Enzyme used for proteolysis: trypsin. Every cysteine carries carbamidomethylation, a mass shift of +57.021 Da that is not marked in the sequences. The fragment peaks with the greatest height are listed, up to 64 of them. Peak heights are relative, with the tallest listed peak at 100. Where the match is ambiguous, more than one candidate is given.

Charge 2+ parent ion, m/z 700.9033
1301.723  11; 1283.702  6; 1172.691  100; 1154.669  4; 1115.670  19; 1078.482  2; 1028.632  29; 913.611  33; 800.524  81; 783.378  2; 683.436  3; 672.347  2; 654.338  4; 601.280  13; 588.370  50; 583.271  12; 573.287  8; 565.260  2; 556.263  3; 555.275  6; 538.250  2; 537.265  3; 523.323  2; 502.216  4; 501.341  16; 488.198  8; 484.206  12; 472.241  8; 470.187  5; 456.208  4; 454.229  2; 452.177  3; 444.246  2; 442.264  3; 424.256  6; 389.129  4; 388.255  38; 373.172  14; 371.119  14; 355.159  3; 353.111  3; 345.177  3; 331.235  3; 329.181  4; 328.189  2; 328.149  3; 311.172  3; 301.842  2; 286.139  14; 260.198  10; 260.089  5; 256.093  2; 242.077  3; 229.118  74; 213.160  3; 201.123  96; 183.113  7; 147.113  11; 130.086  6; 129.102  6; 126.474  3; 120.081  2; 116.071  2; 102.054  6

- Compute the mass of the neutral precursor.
  That works out to 1399.792 Da: (m/z − 1.00728) × 2.

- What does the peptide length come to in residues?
  Residues: 14.

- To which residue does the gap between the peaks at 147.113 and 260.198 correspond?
  The spacing comes out at 113.085. That corresponds to leucine or isoleucine (L/I), residue mass 113.084.

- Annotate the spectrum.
  147.113: y1; 260.198: y2; 331.235: y3; 388.255: y4; 501.341: y5; 588.370: y6; 800.524: y8; 913.611: y9; 1028.632: y10; 1115.670: y11; 1172.691: y12; 1301.723: y13; 229.118: b2; 286.139: b3; 373.172: b4; 488.198: b5; 601.280: b6; 129.102: y1-H2O; 130.086: y1-NH3; 683.436: y7-H2O; 1154.669: y12-H2O; 1283.702: y13-H2O; 355.159: b4-H2O; 470.187: b5-H2O; 583.271: b6-H2O; 201.123: a2; 345.177: a4; 573.287: a6; 213.160: LV internal; 242.077: GSD-H2O internal; 260.089: GSD internal; 328.189: DLV internal; 329.181: SIGA internal; 389.129: EGSD internal; 102.054: immonium E

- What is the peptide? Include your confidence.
  VEGSDLVLSIGAIK (99%)

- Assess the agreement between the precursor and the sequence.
  Theory gives m/z 700.9034; the error is then -0.1 ppm.

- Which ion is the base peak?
  The peak at m/z 1172.691 is assigned to y12, which represents the last 12 residues (GSDLVLSIGAIK), charge 1+.